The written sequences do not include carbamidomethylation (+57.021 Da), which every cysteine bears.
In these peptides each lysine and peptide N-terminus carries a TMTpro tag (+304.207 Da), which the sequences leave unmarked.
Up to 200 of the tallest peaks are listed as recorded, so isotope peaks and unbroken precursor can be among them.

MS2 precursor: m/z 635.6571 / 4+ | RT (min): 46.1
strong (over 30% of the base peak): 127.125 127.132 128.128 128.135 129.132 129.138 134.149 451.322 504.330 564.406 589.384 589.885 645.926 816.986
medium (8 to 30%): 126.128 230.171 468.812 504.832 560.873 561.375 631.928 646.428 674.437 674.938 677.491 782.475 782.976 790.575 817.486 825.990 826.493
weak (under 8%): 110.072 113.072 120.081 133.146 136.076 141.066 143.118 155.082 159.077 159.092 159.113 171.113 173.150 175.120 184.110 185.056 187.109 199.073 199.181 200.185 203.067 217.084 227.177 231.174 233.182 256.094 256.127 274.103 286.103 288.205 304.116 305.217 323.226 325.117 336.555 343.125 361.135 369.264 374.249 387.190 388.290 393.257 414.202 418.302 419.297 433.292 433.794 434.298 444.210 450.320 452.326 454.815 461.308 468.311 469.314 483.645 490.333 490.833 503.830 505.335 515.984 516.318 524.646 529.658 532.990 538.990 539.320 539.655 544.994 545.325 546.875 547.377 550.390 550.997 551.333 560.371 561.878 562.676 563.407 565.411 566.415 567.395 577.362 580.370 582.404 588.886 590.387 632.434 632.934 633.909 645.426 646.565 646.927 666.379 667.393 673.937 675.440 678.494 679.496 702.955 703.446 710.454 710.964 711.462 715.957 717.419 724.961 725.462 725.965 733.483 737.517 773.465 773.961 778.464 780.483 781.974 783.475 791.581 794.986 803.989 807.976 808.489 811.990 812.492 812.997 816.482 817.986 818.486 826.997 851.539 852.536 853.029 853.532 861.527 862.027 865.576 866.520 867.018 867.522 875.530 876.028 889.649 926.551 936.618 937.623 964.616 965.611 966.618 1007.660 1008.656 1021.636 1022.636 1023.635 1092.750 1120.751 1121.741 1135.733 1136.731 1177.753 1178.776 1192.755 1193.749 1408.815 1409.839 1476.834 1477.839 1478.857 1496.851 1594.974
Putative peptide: KGAAALGIGTDSVILIK
Chance of being right: 99%
PTMs: only the fixed ones
Calculated mass: 2538.5930 Da
Precursor error: +2.5 ppm
Matched intensity: 84%
Cleavages seen: 15 of 16
From protein: Glutamate decarboxylase 2 (Gad2, P48320)
Position in protein: 287-303
Observed mass: 2538.599 Da
Order not fixed by the main ion series: G2-A3
Assignments: y1 at 451.322, y2 at 564.406, y3 at 677.491, y4 at 790.575, y5 at 889.649, y8 at 1192.755, b1 at 737.517, b1++ at 369.264, b3 at 865.576, b3++ at 433.292, b4 at 936.618, b4++ at 468.812, b5 at 1007.660, b5++ at 504.330, b6++ at 560.873, b7 at 1177.753, b7++ at 589.384, b8++ at 645.926, b9++ at 674.437, b10++ at 724.961, b11++ at 782.475, b12++ at 825.990, b13++ at 875.530, b10-H2O++ at 715.957, b11-H2O++ at 773.465, b12-H2O++ at 816.986, b13-H2O++ at 866.520, GT-H2O internal at 141.066, LG-CO internal at 143.118, GT internal at 159.077, SV-CO internal at 159.113, LG internal at 171.113, DS-H2O internal at 185.056, SV internal at 187.109, TD-H2O internal at 199.073, IL-CO internal at 199.181, DS internal at 203.067, TD internal at 217.084, IL internal at 227.177, GTD-H2O internal at 256.094, GTD internal at 274.103, TDS-H2O internal at 286.103, TDS internal at 304.116, GTDS internal at 361.135, IGTD internal at 387.190, intact tag at 305.217, reporter ion at 126.128, reporter ion at 127.125, reporter ion at 127.132, reporter ion at 128.128, reporter ion at 128.135, reporter ion at 129.132, reporter ion at 129.138, reporter ion at 133.146, reporter ion at 134.149, IL-CO internal isotope at 200.185, b3++ isotope at 433.794, b3++ 2nd isotope at 434.298, y1 isotope at 452.326, b4++ isotope at 469.314, b5++ isotope at 504.832, b5++ 2nd isotope at 505.335, b6++ isotope at 561.375, b6++ 2nd isotope at 561.878, y2 isotope at 565.411, y2 2nd isotope at 566.415, b7++ isotope at 589.885, b7++ 2nd isotope at 590.387, b8++ isotope at 646.428, b8++ 2nd isotope at 646.927, b9++ isotope at 674.938, b9++ 2nd isotope at 675.440, y3 isotope at 678.494, y3 2nd isotope at 679.496, b10++ isotope at 725.462, b10++ 2nd isotope at 725.965, b11-H2O++ isotope at 773.961, b11++ isotope at 782.976, b11++ 2nd isotope at 783.475, y4 isotope at 791.581, b12-H2O++ isotope at 817.486, b12-H2O++ 2nd isotope at 817.986, b12-H2O++ 3rd isotope at 818.486, b12++ isotope at 826.493, b12++ 2nd isotope at 826.997, b13-H2O++ isotope at 867.018, b13-H2O++ 2nd isotope at 867.522, b13++ isotope at 876.028, b4 isotope at 937.623, b5 isotope at 1008.656, y8 isotope at 1193.749

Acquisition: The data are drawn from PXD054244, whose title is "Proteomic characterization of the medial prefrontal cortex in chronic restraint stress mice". In terms of species, the sample is from Mus musculus. Experimental condition: material: medial prefrontal cortex. The enzyme used for digestion was trypsin. The peptides were measured on Orbitrap Fusion Lumos.